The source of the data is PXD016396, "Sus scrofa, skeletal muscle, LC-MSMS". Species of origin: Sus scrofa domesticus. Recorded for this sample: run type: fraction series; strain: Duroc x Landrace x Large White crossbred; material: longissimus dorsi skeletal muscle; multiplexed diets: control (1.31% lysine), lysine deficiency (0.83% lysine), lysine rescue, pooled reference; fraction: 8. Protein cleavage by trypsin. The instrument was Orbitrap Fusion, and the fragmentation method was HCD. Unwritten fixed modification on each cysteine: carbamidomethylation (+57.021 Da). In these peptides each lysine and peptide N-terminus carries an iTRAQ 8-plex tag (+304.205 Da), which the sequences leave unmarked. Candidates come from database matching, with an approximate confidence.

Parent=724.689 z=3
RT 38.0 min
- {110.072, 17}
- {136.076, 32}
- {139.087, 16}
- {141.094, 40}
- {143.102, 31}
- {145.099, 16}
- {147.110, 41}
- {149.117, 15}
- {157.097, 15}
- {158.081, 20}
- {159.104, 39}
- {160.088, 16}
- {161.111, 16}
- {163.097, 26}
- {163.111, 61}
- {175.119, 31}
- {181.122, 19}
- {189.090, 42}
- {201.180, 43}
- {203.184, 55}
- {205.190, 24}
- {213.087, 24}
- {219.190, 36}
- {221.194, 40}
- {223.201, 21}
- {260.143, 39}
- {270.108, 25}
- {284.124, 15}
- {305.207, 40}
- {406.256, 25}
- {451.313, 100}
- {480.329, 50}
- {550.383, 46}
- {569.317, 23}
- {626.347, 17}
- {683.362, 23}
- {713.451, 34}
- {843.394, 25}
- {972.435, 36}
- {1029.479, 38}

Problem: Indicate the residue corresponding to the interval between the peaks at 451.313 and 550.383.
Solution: The peaks are 99.070 apart, matching valine (V) with residue mass 99.068.

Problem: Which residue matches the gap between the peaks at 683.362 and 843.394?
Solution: The spacing comes out at 160.032. That corresponds to cysteine (C) with carbamidomethylation, residue mass 160.031.

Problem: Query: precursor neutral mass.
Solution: Take the m/z, subtract 1.00728, multiply what remains by 3, and you get 2171.045 Da.

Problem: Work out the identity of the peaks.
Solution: [(451.313, "y1"), (550.383, "y2"), (713.451, "y3"), (406.256, "b1"), (569.317, "b2"), (626.347, "b3"), (683.362, "b4"), (843.394, "b5"), (972.435, "b6"), (1029.479, "b7"), (270.108, "int GPD"), (284.124, "int EGP"), (136.076, "immonium Y")]

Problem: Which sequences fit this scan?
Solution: TYGGCEGPDAM(ox)YVK
Match probability: 0.99

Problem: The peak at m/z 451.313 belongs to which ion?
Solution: The ion y1 accounts for m/z 451.313: the last residue (K), charge 1+.